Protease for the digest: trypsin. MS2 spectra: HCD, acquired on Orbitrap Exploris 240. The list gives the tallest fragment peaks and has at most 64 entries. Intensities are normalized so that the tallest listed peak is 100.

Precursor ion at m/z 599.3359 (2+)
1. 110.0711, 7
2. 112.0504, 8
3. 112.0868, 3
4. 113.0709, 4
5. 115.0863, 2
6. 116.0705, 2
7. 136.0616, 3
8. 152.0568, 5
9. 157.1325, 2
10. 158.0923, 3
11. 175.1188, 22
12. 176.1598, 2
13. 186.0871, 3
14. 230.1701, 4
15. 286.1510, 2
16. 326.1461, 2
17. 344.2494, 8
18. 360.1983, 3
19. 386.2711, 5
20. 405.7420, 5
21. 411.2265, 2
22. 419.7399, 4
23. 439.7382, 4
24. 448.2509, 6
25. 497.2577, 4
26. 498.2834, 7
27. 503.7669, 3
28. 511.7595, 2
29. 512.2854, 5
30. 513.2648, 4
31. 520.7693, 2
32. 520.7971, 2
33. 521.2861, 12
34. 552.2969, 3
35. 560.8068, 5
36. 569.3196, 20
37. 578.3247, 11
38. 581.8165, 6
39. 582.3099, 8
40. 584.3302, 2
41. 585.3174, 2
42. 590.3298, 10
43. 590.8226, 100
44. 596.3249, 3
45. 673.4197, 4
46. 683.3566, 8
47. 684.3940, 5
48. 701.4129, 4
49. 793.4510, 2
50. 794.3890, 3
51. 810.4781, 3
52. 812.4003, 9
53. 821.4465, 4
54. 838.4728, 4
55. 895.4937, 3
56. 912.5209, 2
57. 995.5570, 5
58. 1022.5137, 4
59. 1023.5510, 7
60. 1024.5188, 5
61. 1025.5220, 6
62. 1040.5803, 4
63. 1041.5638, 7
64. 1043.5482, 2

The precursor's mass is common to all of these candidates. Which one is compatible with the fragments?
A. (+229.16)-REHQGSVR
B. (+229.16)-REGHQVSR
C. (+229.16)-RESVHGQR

Answer: C
Matched b and y ions: 6 for A, 6 for B and 14 for C.

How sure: high, 99%
Fragment matches:
590.8226 prec-NH3++
175.1188 y1
590.3298 prec-H2O++
812.4003 y7
683.3566 y6
498.2834 b2-NH3
110.0711 imm. H
1023.5510 b7
448.2509 b6++
995.5570 a7
386.2711 b1
512.2854 b7++
684.3940 b4-NH3
439.7382 b6-NH3++
838.4728 b5
497.2577 y4
673.4197 a4
821.4465 b5-NH3
419.7399 b5++
701.4129 b4
230.1701 tag ion
112.0868 imm. R-NH3
360.1983 y3
186.0871 int(GQ)
503.7669 b7-NH3++
895.4937 b6
596.3249 y5
794.3890 y7-H2O
810.4781 a5
158.0923 y1-NH3
286.1510 y2-NH3
585.3174 b3-NH3
584.3302 b3-H2O
411.2265 b5-NH3++